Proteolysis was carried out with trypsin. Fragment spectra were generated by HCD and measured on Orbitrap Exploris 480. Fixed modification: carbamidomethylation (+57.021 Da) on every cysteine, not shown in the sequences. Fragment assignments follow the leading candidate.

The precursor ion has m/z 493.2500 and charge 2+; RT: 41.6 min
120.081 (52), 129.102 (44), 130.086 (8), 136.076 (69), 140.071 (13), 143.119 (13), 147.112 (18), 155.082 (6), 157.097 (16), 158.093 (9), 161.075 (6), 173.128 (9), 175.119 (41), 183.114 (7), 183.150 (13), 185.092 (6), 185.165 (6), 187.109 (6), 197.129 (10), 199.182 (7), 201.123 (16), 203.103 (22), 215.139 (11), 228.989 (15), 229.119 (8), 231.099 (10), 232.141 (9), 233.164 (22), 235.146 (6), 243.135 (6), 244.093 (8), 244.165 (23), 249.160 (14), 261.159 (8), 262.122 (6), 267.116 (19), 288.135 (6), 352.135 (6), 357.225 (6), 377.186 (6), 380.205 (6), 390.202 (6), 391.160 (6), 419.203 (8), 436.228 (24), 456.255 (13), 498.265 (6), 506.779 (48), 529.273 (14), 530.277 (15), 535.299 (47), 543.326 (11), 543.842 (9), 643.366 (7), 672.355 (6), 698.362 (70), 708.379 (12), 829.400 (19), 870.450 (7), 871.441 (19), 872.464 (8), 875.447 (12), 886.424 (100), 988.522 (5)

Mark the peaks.
y1 +R = 175.119, y3 +NF = 436.228, y4 +V = 535.299, y5 +Y = 698.362, y6 +M = 829.400, y7 +G = 886.424, b2 +VG = 157.097, b3 +M = 288.135, y1-17 = 158.093, y3-17 = 419.203, a2 = 129.102, GMY internal = 352.135, imm F = 120.081, imm Y = 136.076

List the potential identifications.
VGMYVNFR
Assignment confidence: almost certain